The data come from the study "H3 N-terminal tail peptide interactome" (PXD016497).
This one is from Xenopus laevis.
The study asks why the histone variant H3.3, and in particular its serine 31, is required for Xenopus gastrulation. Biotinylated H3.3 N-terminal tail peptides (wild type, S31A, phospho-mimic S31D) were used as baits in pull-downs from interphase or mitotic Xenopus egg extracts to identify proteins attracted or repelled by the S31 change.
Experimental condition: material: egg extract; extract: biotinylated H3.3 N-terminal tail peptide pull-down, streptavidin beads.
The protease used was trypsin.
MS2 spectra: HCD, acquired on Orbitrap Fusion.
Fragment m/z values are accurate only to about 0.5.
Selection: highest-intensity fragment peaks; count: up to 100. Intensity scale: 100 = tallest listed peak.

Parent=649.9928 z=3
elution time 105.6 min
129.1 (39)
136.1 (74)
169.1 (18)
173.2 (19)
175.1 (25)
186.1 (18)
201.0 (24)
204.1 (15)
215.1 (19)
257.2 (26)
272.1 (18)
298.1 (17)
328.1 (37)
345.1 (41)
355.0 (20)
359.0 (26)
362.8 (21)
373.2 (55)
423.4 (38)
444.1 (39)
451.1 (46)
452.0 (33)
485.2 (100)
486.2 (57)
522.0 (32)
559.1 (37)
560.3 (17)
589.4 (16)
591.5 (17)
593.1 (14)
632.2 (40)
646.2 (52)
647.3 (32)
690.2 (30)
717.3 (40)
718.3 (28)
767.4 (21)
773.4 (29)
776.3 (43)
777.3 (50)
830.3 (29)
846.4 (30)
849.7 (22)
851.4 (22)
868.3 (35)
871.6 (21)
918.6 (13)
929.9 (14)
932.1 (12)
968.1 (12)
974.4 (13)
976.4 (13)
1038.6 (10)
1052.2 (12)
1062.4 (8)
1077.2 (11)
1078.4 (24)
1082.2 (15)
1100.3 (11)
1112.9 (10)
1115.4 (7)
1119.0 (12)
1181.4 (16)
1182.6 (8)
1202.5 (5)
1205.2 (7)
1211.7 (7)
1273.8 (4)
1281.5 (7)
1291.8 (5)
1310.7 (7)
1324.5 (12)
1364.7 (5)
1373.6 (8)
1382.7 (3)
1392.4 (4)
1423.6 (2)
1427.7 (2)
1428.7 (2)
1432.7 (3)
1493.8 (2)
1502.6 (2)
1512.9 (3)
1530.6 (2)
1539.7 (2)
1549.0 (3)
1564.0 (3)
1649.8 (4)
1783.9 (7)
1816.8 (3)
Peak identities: y3(2+) at 173.2; y1 at 175.1; b2 at 201.0; y3-NH3 at 328.1; y3 at 345.1; y7(2+) at 359.0; b5 at 444.1; y5 at 589.4; y6 at 646.2; y7 at 717.3; y8 at 846.4; y9 or b10 at 974.4; y13-H2O at 1373.6; y18-H2O at 1816.8
Proposed sequence: ISGADINSICQEAGMLAVR (98%)
Chemical formula: C80H138N24O28S2; Calculated monoisotopic mass: 1946.9554 Da; Matched intensity: 21%; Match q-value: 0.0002; Measured neutral mass: 1946.957 Da